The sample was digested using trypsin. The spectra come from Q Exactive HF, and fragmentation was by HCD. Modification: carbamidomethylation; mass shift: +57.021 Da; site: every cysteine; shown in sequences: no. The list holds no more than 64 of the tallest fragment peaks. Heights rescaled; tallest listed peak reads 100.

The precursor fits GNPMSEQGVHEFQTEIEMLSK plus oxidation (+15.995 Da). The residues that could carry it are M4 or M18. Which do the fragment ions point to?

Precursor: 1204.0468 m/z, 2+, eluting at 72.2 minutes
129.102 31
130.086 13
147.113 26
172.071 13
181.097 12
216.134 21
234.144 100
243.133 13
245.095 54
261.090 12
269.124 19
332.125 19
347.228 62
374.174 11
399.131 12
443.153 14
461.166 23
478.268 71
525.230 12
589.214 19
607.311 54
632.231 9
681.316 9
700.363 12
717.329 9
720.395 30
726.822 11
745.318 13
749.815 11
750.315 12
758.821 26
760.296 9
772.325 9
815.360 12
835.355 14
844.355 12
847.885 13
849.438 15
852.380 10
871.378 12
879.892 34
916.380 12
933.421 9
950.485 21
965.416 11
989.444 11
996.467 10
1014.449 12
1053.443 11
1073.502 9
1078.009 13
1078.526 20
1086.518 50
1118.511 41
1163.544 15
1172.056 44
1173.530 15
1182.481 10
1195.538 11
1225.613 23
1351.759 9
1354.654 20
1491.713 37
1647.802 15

The modification must be on M4, not on M18, to fit y4 at 478.268, y5 at 607.311 and y12 at 1491.713. M4 bears the modification, and the peptide is GNPM[Oxidation]SEQGVHEFQTEIEMLSK.

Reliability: 0.99
Peak assignments:
- 129.102: y1-18
- 130.086: y1-17
- 147.113: y1
- 172.071: b2
- 216.134: y2-18
- 234.144: y2
- 243.133: EI internal
- 245.095: PM[Oxidation] internal
- 261.090: EM internal
- 269.124: b3
- 332.125: PM[Oxidation]S internal
- 347.228: y3
- 374.174: IEM internal
- 399.131: b4-17
- 461.166: PM[Oxidation]SE internal
- 478.268: y4
- 607.311: y5
- 632.231: b6
- 720.395: y6
- 760.296: b7
- 835.355: b15-18^2+
- 844.355: b15^2+
- 849.438: y7
- 852.380: b9-64
- 916.380: b9
- 950.485: y8
- 965.416: b17^2+
- 989.444: b10-64
- 996.467: y17^2+
- 1053.443: b10
- 1086.518: y19-64^2+
- 1118.511: y19^2+
- 1182.481: b11
- 1195.538: p-17^2+
- 1225.613: y10
- 1354.654: y11
- 1491.713: y12
- 1647.802: y14